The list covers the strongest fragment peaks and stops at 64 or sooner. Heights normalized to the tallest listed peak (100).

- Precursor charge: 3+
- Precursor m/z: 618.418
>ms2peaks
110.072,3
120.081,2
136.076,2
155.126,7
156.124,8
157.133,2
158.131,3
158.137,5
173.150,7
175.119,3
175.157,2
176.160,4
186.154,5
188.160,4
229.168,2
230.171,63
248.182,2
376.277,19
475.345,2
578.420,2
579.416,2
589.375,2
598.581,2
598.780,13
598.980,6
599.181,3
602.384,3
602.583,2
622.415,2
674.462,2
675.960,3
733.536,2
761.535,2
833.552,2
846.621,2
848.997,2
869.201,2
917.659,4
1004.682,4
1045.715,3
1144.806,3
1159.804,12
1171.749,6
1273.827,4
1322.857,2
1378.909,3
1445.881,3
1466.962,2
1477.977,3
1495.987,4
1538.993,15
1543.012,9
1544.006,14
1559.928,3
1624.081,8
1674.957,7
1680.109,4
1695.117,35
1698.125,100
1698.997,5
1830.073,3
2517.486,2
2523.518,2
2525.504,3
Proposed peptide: [+229.1629]-SK[+229.1629]IK[+229.1629]SFVK[+229.1629]
Certainty: 90%
Competing matches: none
Calculated mass: 1852.2321 Da | Matched intensity: 22% | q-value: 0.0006 | Protein match: Large ribosomal subunit protein eL27 (RPL27, P61353) | Residues: 66-73 | Protein's organism: Homo sapiens
Interpreted peaks: imm F = 120.081, tag ion = 230.171, y1 = 376.277, y2 = 475.345, y3 = 622.415, b2 = 674.462, b4 = 1144.806, b6 = 1378.909, b7 = 1477.977

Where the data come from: Sampled organism(s): Homo sapiens. Conditions of this sample: strain: iPSC line with NKX2-1 GFP and SFTPC tdTomato reporters; material: iPSC-derived alveolar epithelial type 2 cells; genotype: doxycycline-inducible KRAS G12D in AAVS1; extract: whole proteome; tmt mix: doxycycline vs vehicle. Digestion protease: trypsin. Instrument of acquisition: Q Exactive HF-X. Multiply charged fragments may be listed at their singly charged m/z, since the data were charge-deconvoluted.